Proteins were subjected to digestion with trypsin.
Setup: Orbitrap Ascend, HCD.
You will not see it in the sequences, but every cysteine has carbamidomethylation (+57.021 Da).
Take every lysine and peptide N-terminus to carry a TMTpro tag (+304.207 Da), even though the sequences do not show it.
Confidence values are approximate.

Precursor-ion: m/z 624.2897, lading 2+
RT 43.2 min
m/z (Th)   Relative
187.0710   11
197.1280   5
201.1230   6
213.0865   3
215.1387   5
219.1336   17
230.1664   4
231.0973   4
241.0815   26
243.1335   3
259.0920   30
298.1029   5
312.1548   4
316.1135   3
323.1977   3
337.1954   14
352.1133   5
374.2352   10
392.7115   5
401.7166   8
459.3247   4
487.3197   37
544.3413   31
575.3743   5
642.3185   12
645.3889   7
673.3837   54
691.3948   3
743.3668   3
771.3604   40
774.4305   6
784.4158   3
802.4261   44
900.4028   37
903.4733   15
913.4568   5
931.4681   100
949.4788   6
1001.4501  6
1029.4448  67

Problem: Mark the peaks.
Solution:
  931.4681 b6-H3PO4
  1029.4448 b6
  673.3837 b4-H3PO4
  802.4261 b5-H3PO4
  771.3604 b4
  900.4028 b5
  487.3197 b2-H3PO4
  544.3413 b3-H3PO4
  259.0920 int EE
  241.0815 int EE-H2O
  219.1336 y2
  642.3185 b3
  187.0710 int GE
  1001.4501 a6
  201.1230 y2-H2O
  215.1387 int EL-CO
  298.1029 int GEE-H2O
  231.0973 int EE-CO
  316.1135 int GEE
  243.1335 int EL
  743.3668 a4

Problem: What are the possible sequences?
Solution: S[+79.9663]LGEEELS
Confidence: confident, 99%
Lower-ranked matches: none

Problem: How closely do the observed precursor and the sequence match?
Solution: From the calculated m/z, 624.2900, an error of -0.5 ppm follows.

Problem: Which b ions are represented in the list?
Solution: b3, b4, b5 and b6.

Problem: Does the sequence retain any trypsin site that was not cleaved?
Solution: Count: 0.